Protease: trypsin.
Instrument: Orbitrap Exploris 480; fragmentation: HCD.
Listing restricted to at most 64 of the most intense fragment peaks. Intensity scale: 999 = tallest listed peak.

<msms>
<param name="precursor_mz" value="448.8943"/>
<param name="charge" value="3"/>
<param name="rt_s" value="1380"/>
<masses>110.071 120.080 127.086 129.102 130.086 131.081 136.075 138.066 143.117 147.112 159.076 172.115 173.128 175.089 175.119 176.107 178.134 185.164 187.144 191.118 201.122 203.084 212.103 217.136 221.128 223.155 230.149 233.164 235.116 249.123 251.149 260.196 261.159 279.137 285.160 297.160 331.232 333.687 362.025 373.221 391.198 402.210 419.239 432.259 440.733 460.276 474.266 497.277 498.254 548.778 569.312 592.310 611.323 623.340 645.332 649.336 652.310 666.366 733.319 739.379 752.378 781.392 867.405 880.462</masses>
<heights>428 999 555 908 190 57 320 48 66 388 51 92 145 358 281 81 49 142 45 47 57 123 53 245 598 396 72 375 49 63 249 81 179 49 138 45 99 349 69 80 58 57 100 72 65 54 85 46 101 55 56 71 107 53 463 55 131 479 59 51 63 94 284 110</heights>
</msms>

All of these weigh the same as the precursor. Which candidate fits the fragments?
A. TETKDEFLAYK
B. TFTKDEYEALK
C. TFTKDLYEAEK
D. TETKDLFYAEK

B - TFTKDEYEALK.

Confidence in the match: 99%
Peaks accounted for:
120.080,Imm-F
129.102,y1-H2O
130.086,y1-NH3
136.075,Imm-Y
147.112,y1
221.128,a2
249.123,b2
260.196,y2
331.232,y3
460.276,y4
498.254,y8++
548.778,y9++
623.340,y5
752.378,y6
867.405,y7
Probably co-isolated: AMFIVDPHKER/3 at m/z 448.24, with y1 175.119, b2 203.084, y4 569.312, y5 666.366, y6 781.392, y7 880.462